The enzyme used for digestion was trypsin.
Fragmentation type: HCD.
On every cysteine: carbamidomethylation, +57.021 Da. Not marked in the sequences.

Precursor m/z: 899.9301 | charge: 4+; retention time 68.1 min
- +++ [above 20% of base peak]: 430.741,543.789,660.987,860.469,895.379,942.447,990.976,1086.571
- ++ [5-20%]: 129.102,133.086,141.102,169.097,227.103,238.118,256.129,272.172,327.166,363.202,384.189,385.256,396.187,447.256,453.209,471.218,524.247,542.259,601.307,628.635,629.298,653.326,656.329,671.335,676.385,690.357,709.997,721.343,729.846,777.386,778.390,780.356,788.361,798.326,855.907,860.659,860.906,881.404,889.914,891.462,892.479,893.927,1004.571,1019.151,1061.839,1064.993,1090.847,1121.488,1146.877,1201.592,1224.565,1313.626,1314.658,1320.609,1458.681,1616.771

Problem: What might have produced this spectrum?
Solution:
#1 ASPASGASSIKPEASQM[Oxidation]PPPAGGTSDDPEPSGPHLPR (0.99)

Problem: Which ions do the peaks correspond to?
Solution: y2 272.172, y3 385.256, y6 676.385, y8 860.469, y8++ 430.741, y10 1086.571, y10++ 543.789, y11 1201.592, y11++ 601.307, y18++ 893.927, y19++ 942.447, y19+++ 628.635, y20++ 990.976, y20+++ 660.987, y21+++ 709.997, y26++ 1320.609, y30+++ 1019.151, y32+++ 1061.839, y33+++ 1090.847, y35+++ 1146.877, b3 256.129, b4 327.166, b6 471.218, b7 542.259, b8 629.298, b15++ 671.335, b17 1616.771, b3-H2O 238.118, b5-H2O 396.187, b6-H2O 453.209, b7-H2O 524.247, internal PA-CO 141.102, internal PA 169.097, internal PE 227.103, internal PPPA 363.202, internal PASGA 384.189

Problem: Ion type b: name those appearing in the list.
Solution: b3, b4, b6, b7, b8, b15 and b17.

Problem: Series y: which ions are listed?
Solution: y2, y3, y6, y8, y10, y11, y18, y19, y20, y21, y26, y30, y32, y33 and y35.